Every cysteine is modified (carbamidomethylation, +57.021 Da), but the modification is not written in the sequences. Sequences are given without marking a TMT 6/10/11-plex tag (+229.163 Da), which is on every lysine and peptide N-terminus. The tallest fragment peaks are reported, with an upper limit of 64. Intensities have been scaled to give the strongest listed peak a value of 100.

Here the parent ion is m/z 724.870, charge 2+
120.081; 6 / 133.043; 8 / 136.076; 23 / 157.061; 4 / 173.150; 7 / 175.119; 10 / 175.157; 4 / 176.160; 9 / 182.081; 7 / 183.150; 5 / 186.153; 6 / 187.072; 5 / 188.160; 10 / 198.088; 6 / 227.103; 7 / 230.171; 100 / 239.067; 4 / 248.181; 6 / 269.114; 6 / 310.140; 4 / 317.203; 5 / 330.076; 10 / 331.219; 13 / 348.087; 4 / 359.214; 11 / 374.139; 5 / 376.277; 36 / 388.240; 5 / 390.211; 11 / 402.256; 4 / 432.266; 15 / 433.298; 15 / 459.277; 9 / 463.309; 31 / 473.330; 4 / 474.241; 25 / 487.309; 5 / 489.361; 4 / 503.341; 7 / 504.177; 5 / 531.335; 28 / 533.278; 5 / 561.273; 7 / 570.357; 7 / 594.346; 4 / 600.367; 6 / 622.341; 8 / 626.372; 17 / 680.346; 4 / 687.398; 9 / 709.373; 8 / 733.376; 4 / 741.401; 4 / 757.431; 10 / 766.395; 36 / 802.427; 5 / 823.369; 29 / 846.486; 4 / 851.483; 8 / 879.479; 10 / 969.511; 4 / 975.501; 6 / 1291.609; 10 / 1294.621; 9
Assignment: EDSFDYSK
ID confidence: firm, 99%
Mods: only the fixed ones; Elemental formula: C59[13C]8H99N11[15N]2O22; Monoisotopic mass: 1447.7237 Da; Bond coverage: 7 of 7; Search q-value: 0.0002; From protein: Tight junction protein 2 (Tjp2, Q9Z0U1); Location: 986-993; Precursor neutral mass: 1447.725 Da; Residues the ladder does not order: none
Ion assignments:
230.171  intact tag
376.277  y1
463.309  y2
823.369  b5
474.241  b2
136.076  imm Y
626.372  y3
331.219  a1
359.214  b1
561.273  b3
120.081  imm F
975.501  y6
533.278  a3
741.401  y4

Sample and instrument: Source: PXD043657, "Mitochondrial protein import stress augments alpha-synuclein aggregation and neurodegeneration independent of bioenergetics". The sample under study is from Mus musculus. Sample conditions: material: spinal cord, Triton X-100 insoluble fraction; extract: 0.5% Triton X-100 insoluble fraction. Proteins were cut into peptides with trypsin. The instrument used was Orbitrap Fusion Lumos.